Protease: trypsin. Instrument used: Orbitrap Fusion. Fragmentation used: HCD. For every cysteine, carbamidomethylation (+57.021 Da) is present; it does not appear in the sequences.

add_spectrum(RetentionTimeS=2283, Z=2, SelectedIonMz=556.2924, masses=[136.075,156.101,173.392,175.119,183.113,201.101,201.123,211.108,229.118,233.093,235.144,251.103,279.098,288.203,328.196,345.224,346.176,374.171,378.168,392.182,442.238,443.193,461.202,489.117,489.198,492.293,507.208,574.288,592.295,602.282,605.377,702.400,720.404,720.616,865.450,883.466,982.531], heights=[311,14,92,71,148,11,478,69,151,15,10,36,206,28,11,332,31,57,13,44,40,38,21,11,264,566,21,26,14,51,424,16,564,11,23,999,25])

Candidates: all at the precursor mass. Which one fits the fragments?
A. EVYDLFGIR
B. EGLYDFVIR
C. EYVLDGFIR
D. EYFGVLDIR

Choice A (EVYDLFGIR).

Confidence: high
Fragment matches: 175.119 y(1), 288.203 y(2), 345.224 y(3), 492.293 y(4), 605.377 y(5), 720.404 y(6), 883.466 y(7), 442.238 y(7)^2, 982.531 y(8), 229.118 b(2), 392.182 b(3), 507.208 b(4), 328.196 y(3)-NH3, 702.400 y(6)-H2O, 865.450 y(7)-H2O, 211.108 b(2)-H2O, 374.171 b(3)-H2O, 489.198 b(4)-H2O, 602.282 b(5)-H2O, 201.123 a(2), 251.103 internal YD-CO, 279.098 internal YD, 378.168 internal VYD, 136.075 imm(Y)